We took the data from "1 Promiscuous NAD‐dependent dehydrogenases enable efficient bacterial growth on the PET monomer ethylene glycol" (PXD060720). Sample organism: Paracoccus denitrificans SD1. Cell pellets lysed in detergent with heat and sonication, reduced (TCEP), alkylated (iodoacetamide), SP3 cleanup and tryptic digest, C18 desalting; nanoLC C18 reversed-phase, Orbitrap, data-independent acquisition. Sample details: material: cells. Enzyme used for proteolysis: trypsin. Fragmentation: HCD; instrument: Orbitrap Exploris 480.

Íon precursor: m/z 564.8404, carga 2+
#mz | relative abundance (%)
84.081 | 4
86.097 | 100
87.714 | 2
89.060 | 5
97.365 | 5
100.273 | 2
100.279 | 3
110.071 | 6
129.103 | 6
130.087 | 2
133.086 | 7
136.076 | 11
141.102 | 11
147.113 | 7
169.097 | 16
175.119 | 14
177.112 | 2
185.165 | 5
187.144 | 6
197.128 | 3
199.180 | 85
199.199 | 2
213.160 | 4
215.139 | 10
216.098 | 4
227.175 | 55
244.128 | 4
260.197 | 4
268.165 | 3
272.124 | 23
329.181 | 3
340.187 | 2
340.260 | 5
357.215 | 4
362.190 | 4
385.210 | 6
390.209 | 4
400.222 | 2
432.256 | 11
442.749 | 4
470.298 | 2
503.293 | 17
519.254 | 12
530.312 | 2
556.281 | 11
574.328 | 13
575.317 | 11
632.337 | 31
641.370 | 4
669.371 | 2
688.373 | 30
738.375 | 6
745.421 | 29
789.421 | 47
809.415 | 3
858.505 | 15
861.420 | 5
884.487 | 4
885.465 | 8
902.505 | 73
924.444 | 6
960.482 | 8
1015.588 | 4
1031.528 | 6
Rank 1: LILTNAAGSLR
Posterior probability: 99%
Modified residues: none; Calculated mass: 1127.6663 Da; Explained intensity: 61%; Backbone bonds with an ion: 8 of 10; Organism: Paracoccus denitrificans; Measured neutral mass: 1127.666 Da
Annotated peaks: 175.119 y1, 432.256 y4, 503.293 y5, 574.328 y6, 688.373 y7, 789.421 y8, 902.505 y9, 1015.588 y10, 227.175 b2, 340.260 b3, 884.487 y9-H2O, 442.749 y9-H2O++, 199.180 a2, 187.144 int(LT-CO), 197.128 int(LT-H2O), 215.139 int(LT), 216.098 int(TN), 329.181 int(LTN), 400.222 int(LTNA), 86.097 immonium L/I
Looks chimeric with: GDVLLLENTR (2+), giving 272.124 b3, 385.210 b4, 390.209 y3, 519.254 y4, 632.337 y5, 745.421 y6, 858.505 y7